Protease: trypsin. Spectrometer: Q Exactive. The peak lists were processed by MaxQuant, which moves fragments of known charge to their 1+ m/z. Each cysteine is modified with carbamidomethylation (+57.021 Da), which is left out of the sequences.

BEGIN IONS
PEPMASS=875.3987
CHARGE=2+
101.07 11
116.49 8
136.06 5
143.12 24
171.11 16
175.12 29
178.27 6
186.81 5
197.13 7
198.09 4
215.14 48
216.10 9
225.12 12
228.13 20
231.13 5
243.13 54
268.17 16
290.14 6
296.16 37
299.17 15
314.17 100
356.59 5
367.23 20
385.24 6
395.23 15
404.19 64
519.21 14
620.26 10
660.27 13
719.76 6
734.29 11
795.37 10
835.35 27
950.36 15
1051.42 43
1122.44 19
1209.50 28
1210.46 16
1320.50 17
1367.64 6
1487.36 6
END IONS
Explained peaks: 175.12 y(1) | 290.14 y(2) | 404.19 y(3) | 519.21 y(4) | 620.26 y(5) | 734.29 y(6) | 835.35 y(7) | 950.36 y(8) | 1051.42 y(9) | 1122.44 y(10) | 1209.50 y(11) | 243.13 b(2) | 314.17 b(3) | 1320.50 y(12)-NH3 | 660.27 y(12)-H2O++ | 225.12 b(2)-H2O | 296.16 b(3)-H2O | 395.23 b(4)-H2O | 215.14 a(2) | 143.12 int. AV-CO | 171.11 int. AV | 198.09 int. QS-H2O | 216.10 int. QS | 228.13 int. VQ | 299.17 int. AVQ | 101.07 imm(Q)
Possible identities:
#1 ELAVQSATDTNTDNDR 0.99
Modifications: none
Mass error: +0.9 ppm
Intensity explained: 84%
Backbone bonds with an ion: 13 of 15
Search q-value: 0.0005
Neutral mass: 1748.783 Da
Stretches of unproven order: E1-L2, V4-Q5